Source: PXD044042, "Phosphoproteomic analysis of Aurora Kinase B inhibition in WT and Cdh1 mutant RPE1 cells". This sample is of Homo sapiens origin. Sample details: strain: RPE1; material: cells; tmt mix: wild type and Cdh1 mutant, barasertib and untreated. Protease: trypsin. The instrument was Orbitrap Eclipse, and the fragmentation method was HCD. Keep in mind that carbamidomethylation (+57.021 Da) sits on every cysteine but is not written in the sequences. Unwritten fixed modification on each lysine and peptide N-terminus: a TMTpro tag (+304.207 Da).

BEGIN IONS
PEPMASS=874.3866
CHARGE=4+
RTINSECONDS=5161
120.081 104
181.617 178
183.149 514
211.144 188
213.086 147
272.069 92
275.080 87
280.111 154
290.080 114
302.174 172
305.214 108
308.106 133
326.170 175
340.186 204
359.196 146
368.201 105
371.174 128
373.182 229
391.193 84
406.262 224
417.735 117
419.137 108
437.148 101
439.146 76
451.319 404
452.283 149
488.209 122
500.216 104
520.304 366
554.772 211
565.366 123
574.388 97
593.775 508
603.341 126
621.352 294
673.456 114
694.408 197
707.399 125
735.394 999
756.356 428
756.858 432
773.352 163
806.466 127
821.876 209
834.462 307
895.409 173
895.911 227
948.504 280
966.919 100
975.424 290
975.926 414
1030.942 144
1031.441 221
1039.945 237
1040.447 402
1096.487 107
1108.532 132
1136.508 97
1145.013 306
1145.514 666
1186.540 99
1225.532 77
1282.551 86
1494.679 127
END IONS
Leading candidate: TNTNVNCPIECFMPLDVQADREDS(ph)RE (99%)
Modified residues: phosphorylation on S24 | Molecular formula: C134[13C]7H226N39[15N]2O54PS3 | Calculated monoisotopic mass: 3493.5274 Da | Mass error: -2.9 ppm | Matched intensity: 77% | Cleavages seen: 7 of 25 | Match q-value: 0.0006 | Species: Homo sapiens | Precursor neutral mass: 3493.517 Da
Fragment assignments: 406.262 (b1); 520.304 (b2); 621.352 (b3); 735.394 (b4); 834.462 (b5); 948.504 (b6); 1108.532 (b7); 373.182 (y3-H3PO4); 488.209 (y4-H3PO4); 773.352 (y6-H3PO4); 1186.540 (y10-H3PO4); 593.775 (y10-H3PO4++); 756.356 (y13-H3PO4++); 821.876 (y14-H3PO4++); 895.409 (y15-H3PO4++); 975.424 (y16-H3PO4++); 1039.945 (y17-H3PO4++); 1096.487 (y18-H3PO4++); 1145.013 (y19-H3PO4++); 603.341 (b3-H2O); 707.399 (a4); 806.466 (a5); 183.149 (internal-PI-CO); 211.144 (internal-PI); 272.069 (internal-EC-H2O); 275.080 (internal-NC); 280.111 (internal-CF-CO); 290.080 (internal-EC); 308.106 (internal-CF); 326.170 (internal-PLD); 340.186 (internal-PIE); 371.174 (internal-CPI); 419.137 (internal-ECF-H2O); 437.148 (internal-ECF); 439.146 (internal-CFM); 500.216 (internal-CPIE); 120.081 (imm F); 305.214 (whole tag); 756.858 (y13-H3PO4++ isotope); 895.911 (y15-H3PO4++ isotope); 975.926 (y16-H3PO4++ isotope); 1040.447 (y17-H3PO4++ isotope); 1145.514 (y19-H3PO4++ isotope)